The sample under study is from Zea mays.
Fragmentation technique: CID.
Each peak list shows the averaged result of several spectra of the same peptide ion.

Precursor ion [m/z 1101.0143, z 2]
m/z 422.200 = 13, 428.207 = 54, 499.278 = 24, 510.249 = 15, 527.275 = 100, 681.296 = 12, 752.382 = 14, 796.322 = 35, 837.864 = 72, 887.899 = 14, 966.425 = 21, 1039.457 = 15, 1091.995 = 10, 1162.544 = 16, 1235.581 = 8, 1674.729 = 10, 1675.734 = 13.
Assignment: VNVDVPQGDDPVGIDMQSMGK
Certainty: very likely
Not ruled out: nothing close
Mods: none
Molecular formula: C91H149N25O34S2
Calculated mass: 2200.0140 Da
Intensity explained: 97%
Bond coverage: 8 of 20
Order taken from the database: V1-D4, P6-Q7, G8-D10, P11-V12, G13-I14, M16-Q17, S18-K21
Fragment assignments: 422.20 -> y4+; 428.21 -> b4+; 499.28 -> a5+; 510.25 -> b5-NH3+; 527.28 -> b5+; 681.30 -> y6+; 752.38 -> b7+; 796.32 -> y7+; 837.86 -> y16++; 966.43 -> y9+; 1039.46 -> b10+; 1092.00 -> p-H2O++; 1162.54 -> y11+; 1235.58 -> b12+; 1674.73 -> y16+; 1675.73 -> y16+ M+1